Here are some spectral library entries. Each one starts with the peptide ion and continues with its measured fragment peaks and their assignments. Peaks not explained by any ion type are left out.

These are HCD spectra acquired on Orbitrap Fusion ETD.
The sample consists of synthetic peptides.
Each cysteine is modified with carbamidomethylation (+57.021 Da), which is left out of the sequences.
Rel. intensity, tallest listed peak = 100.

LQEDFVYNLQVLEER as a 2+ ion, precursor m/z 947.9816
120.08 10 F immonium
175.12 10 y1
225.12 9 b2-NH3
242.15 36 b2
258.11 7 int QE
304.16 12 y2
354.17 4 b3-NH3
371.19 4 b3
373.14 4 int QED
392.14 12 int EDF
433.20 11 y3
486.22 4 b4
520.20 4 int QEDF
546.29 21 y4
605.29 4 a5
633.29 7 b5
645.36 15 y5
732.36 3 b6
773.41 22 y6
886.50 17 y7
1000.54 42 y8
1163.61 100 y9
1262.67 33 y10
1409.73 16 y11
1410.75 3 y11+i
1524.77 14 y12
1653.81 25 y13
Reliability: firm, 99%

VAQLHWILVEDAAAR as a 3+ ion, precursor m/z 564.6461
110.07 8 H immonium
143.12 14 a2
159.09 6 W immonium
171.11 13 b2
175.12 9 y1
201.12 9 int VE-CO
229.12 8 int VE
246.16 9 y2
317.19 14 y3
388.23 40 y4
503.26 59 y5
549.31 11 b5
614.29 10 y6-H2O
632.30 100 y6
640.84 10 y11(2+)
731.37 54 y7
735.39 26 b6
752.40 10 y13-H2O(2+)
761.41 9 y13(2+)
796.93 24 y14(2+)
844.45 32 y8
848.48 49 b7
957.54 11 y9
961.56 48 b8
1060.62 7 b9
1143.62 11 y10
Reliability: firm, 99%

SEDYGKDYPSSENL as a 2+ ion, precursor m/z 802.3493
136.08 27 Y immonium
189.09 68 a2
217.08 87 b2
229.12 36 y2-NH3
246.14 48 y2
332.11 100 b3
464.21 16 int DYGK
515.21 18 int PSSEN
629.28 18 y6-NH3
646.30 67 y6
795.32 38 b7
930.38 23 a8
958.38 86 b8
1109.52 19 y10
1142.47 32 b10
1358.55 18 b12
1387.60 17 y12
Reliability: good, 90%

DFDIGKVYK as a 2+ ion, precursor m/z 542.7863
120.08 30 F immonium
129.10 21 y1-H2O
130.09 8 y1-NH3
136.08 11 Y immonium
147.11 22 y1
186.12 7 int GK
235.11 100 a2
263.10 27 b2
310.18 14 y2
354.23 5 y6(2+)
378.13 41 b3
409.25 7 y3
411.74 11 y7(2+)
448.25 5 int GKVY
485.27 19 y8(2+)
533.78 7 precursor-H2O(2+)
534.27 5 precursor-NH3(2+)
594.36 48 y5
707.44 35 y6
775.40 8 b7
822.47 61 y7
938.46 5 b8
Reliability: firm, 99%